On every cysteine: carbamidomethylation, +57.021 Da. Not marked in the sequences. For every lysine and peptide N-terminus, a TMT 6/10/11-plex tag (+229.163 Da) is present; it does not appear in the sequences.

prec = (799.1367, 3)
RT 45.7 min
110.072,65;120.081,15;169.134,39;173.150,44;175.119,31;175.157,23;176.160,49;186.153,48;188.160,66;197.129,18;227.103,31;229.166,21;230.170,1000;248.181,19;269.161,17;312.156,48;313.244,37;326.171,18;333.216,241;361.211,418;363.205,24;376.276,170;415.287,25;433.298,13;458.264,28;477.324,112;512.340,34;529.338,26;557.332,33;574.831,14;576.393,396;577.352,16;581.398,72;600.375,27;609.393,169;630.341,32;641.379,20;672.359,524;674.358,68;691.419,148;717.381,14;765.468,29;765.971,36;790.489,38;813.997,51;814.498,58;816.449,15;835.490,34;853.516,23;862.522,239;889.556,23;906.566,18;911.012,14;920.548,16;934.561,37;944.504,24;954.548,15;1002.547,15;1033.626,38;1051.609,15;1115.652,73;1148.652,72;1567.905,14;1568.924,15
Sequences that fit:
1. MPVDPPGKPEVVDVTK	confident, 99%
Mods: only the fixed ones
Share of listed intensity explained: 80%
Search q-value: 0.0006
Source protein: Titin (Ttn, A2ASS6)
Location: 20977-20992
Protein's organism: Mus musculus
Order not fixed by the main ion series: G7-K8, P9-E10
Fragment matches: 169.134 internal PV-CO; 197.129 internal PV; 227.103 internal PE; 230.170 intact tag; 312.156 internal PVD; 326.171 internal PEV; 333.216 a1; 361.211 b1; 376.276 y1; 415.287 internal GK; 458.264 b2; 477.324 y2; 512.340 internal PGK; 529.338 a3; 557.332 b3; 576.393 y3; 609.393 internal PPGK; 641.379 internal GKPE; 672.359 b4; 691.419 y4; 765.468 y10++; 765.971 y10++ M+1; 790.489 y5; 813.997 y11++; 814.498 y11++ M+1; 835.490 internal PPGKPE; 853.516 y12-H2O++; 862.522 y12++; 889.556 y6; 1115.652 y8

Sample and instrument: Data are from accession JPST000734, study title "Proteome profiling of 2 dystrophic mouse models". Source species: Mus musculus. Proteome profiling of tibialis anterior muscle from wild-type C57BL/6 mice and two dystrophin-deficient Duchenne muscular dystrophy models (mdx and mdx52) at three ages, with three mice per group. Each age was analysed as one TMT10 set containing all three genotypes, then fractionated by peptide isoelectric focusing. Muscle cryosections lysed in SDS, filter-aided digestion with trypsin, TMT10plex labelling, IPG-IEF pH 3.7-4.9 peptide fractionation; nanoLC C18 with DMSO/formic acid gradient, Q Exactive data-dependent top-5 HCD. The sample: strain: C57BL/6 background; material: tibialis anterior muscle; health: mixed: healthy and Duchenne muscular dystrophy models; time: 16 weeks of age; multiplexed genotypes: wild type, mdx, mdx52 (3 mice each); fraction: IEF fraction 45. Proteolysis was carried out with trypsin. Fragmentation by HCD; spectra measured on Q Exactive.